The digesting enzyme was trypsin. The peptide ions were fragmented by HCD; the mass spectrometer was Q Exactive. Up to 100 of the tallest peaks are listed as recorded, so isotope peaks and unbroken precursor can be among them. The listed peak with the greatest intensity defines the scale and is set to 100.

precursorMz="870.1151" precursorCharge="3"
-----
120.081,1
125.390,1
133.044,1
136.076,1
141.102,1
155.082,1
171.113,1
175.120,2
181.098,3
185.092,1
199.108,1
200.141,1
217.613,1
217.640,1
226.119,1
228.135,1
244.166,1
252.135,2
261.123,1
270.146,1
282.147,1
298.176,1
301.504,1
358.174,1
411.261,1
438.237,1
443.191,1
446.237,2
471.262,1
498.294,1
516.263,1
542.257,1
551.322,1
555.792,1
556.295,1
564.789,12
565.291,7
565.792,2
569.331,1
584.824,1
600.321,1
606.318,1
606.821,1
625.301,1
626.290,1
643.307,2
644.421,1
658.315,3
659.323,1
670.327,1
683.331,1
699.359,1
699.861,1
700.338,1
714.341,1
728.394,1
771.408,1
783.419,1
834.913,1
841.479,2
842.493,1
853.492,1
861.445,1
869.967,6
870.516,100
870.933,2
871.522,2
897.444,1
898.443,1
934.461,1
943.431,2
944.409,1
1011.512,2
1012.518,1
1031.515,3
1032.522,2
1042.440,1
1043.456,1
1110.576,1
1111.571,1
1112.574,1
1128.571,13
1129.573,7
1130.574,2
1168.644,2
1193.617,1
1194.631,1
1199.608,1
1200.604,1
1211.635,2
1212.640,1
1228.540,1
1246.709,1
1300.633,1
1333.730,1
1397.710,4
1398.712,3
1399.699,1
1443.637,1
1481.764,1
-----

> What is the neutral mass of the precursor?
2607.323 Da. Working: subtract the proton mass 1.00728 from the m/z, then multiply by 3.

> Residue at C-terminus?
R, that is, arginine.

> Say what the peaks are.
y1	175.120
y4	446.237
y6	658.315
y7	771.408
y8	934.461
y9	1031.515
y9++	516.263
y10	1128.571
y10++	564.789
y11	1199.608
y13	1397.710
y13++	699.359
b2	185.092
b3	298.176
b4	411.261
b5	498.294
b6	569.331
b11	1011.512
b12	1110.576
b13	1211.635
b6-H2O	551.322
b13-H2O	1193.617
internal-TP-CO	171.113
internal-TP-H2O	181.098
internal-TP	199.108
internal-PTA-H2O	252.135
internal-PY	261.123
internal-PTA	270.146
internal-PPY	358.174
internal-PSSGN	443.191
internal-PPYL	471.262
internal-PSSGNV	542.257
immonium Y	136.076
y10++ iso1	565.291
y10++ iso2	565.792
y6 iso1	659.323
y13++ iso1	699.861
b11 iso1	1012.518
y9 iso1	1032.522
b12 iso1	1111.571
b12 iso2	1112.574
y10 iso1	1129.573
y10 iso2	1130.574
b13-H2O iso1	1194.631
y11 iso1	1200.604
b13 iso1	1212.640
y13 iso1	1398.712

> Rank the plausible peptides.
SPLLSAPSSGNVTPTAPPYLPDSSPR (confident, 99%)

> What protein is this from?
Phosphatidylinositol-4,5-bisphosphate 4-phosphatase (TMEM55A, A0A8V0Y396, Gallus gallus), residues 10 to 35.

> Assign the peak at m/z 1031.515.
m/z 1031.515: y9, the last 9 residues (PYLPDSSPR), charge 1+.

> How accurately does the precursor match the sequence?
Taking 870.1133 as the calculated m/z, the error equals +2.1 ppm.